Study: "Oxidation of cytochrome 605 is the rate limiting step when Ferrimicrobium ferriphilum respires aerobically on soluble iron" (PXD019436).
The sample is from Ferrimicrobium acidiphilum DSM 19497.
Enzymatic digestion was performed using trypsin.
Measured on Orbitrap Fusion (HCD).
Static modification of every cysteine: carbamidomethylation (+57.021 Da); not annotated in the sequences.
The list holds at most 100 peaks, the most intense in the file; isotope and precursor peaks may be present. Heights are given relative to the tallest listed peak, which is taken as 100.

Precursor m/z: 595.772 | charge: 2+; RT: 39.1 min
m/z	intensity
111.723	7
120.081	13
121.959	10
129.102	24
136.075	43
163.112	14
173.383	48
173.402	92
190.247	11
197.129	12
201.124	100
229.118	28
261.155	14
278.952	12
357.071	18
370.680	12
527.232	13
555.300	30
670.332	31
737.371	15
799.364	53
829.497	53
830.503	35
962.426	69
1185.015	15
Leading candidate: DLYEN[+0.9840]FFNK (secure)
Intensity explained: 52%; Backbone bonds with an ion: 5 of 8; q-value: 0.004; Measured neutral mass: 1189.529 Da
Fragment assignments: [(261.155, "y2"), (555.300, "y4"), (670.332, "y5"), (799.364, "y6"), (962.426, "y7"), (229.118, "b2"), (129.102, "y1-H2O"), (201.124, "a2"), (120.081, "imm. F"), (136.075, "imm. Y")]